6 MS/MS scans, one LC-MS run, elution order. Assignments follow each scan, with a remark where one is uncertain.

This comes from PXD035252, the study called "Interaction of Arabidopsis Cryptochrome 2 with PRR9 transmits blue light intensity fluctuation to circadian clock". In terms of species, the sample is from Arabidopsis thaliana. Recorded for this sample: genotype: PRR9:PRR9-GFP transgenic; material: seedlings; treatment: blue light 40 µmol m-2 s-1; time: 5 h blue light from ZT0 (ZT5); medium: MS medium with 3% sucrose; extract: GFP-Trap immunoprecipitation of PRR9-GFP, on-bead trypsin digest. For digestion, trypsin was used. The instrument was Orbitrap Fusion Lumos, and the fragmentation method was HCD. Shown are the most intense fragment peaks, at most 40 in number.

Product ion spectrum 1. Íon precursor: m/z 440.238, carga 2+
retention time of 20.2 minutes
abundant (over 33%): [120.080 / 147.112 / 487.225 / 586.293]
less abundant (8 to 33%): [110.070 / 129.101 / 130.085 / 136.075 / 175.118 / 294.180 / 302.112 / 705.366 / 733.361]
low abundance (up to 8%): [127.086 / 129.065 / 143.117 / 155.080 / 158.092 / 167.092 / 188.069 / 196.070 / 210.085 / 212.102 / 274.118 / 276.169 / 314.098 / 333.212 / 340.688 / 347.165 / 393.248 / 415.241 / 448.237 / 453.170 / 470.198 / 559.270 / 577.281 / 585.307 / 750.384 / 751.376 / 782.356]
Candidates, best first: unidentified

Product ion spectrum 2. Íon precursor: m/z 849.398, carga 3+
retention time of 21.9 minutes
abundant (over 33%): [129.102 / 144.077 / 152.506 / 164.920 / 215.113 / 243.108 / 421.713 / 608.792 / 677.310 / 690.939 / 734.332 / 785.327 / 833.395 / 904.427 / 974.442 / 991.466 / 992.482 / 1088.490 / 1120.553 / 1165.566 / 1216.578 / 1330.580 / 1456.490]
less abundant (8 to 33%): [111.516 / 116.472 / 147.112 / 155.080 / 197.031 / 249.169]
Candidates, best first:
  [+57.0215]-NAGGSKPSSGSAGTNPGASAVGNGETEK (0.30)
Assigned peaks: a2+ 215.11, y7+ 734.33, b2+ 243.11, y8+ 833.40, y10+ 991.47, b14++ 608.79, b15+ 1330.58, y9+ 904.43, y6+ 677.31, y10-NH3+ 974.44, a1+ 144.08, y1-H2O+ 129.10, int(PG) 155.08, y1+ 147.11

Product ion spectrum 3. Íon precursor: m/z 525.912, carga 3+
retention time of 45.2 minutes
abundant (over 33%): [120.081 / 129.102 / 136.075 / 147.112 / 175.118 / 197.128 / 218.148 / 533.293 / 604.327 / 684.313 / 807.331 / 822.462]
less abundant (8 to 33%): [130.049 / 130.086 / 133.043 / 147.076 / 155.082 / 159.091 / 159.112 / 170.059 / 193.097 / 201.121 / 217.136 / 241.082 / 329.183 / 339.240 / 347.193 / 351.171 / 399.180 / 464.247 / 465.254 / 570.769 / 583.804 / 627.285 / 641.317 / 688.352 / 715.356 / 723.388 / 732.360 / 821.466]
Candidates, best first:
  [+57.0215]-GFHIDGC[+57.0215]QASVEAK (0.50)
  GFH[+57.0215]IDGC[+57.0215]QASVEAK (0.20)
Same sequence; the site is what is uncertain.
Assigned peaks under the best match: F immonium 120.08, y5+ 533.29, y1-H2O+ 129.10, y6+ 604.33, y1+ 147.11, y2+ 218.15, b6+ 684.31, y7-NH3+ 715.36, b5+ 627.29, b3+ 399.18, y1-NH3+ 130.09, y3+ 347.19, y3-H2O+ 329.18, C(cam) immonium 133.04, y2-NH3+ 201.12

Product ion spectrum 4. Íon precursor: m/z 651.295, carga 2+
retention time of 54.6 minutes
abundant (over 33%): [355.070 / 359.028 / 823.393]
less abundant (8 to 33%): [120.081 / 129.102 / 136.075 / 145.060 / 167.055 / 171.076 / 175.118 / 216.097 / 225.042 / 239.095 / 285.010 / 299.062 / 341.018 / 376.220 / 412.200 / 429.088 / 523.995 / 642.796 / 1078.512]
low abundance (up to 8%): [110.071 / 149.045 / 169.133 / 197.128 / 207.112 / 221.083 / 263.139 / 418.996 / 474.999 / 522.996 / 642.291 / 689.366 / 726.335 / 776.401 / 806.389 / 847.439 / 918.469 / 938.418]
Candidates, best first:
  SGAFDPGSGFGSSK selected as M+1 (0.90)
Assigned peaks: y9+ 823.39, b3+ 216.10, F immonium 120.08, b2+ 145.06, y9++ 412.20, y1-H2O+ 129.10, y10+ 938.42, y8+ 726.34

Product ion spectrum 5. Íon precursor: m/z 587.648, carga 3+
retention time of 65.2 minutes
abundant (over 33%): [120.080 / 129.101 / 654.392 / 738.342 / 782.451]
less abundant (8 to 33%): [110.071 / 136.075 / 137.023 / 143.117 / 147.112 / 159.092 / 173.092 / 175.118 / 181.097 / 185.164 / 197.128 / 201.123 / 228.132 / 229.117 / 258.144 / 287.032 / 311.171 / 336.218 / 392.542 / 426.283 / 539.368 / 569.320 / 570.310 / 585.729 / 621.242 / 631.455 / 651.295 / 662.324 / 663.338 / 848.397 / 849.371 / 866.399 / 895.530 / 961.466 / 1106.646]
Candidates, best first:
  [+57.0215]-LRVIDQIQSNNFEK (0.65)
Assigned peaks: b6+ 782.45, b5+ 654.39, y6+ 738.34, F immonium 120.08, y1-H2O+ 129.10, y7+ 866.40, y7-NH3+ 849.37, a1+ 143.12, y7-H2O+ 848.40, y1+ 147.11, b4+ 539.37, int(ID-CO) 201.12, b7+ 895.53, y8-H2O+ 961.47, int(ID) 229.12, y2-H2O+ 258.14, b3+ 426.28

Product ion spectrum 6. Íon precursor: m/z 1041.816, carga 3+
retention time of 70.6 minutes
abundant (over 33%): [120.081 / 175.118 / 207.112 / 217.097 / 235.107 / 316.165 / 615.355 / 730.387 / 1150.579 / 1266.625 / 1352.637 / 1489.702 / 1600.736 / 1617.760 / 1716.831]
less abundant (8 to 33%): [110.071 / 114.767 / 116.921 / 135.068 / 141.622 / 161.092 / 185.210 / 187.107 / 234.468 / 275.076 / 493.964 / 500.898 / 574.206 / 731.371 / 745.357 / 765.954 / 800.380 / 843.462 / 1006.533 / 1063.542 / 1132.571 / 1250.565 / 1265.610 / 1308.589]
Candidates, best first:
  FSVASNGNC[+57.0215]NQNLVQHSDSGYIDNNLVR selected as M+1 (0.75)
  FSVASN[+0.9840]GNC[+57.0215]NQNLVQHSDSGYIDNNLVR (0.10)
The extra dalton could be deamidation or an isotope peak.
Assigned peaks under the best match: y5+ 615.36, y10+ 1150.58, y12+ 1352.64, b3-H2O+ 316.17, y13+ 1489.70, b2+ 235.11, F immonium 120.08, y1+ 175.12, y6+ 730.39, a2+ 207.11, y14+ 1617.76, y15+ 1716.83, b2-H2O+ 217.10, y14-NH3+ 1600.74, y9+ 1063.54, y7+ 843.46, y22-NH3++ 1250.57, y11+ 1265.61, y13++ 745.36, int(SV) 187.11, y14-H2O++ 800.38, y8+ 1006.53, y10-H2O+ 1132.57, H immonium 110.07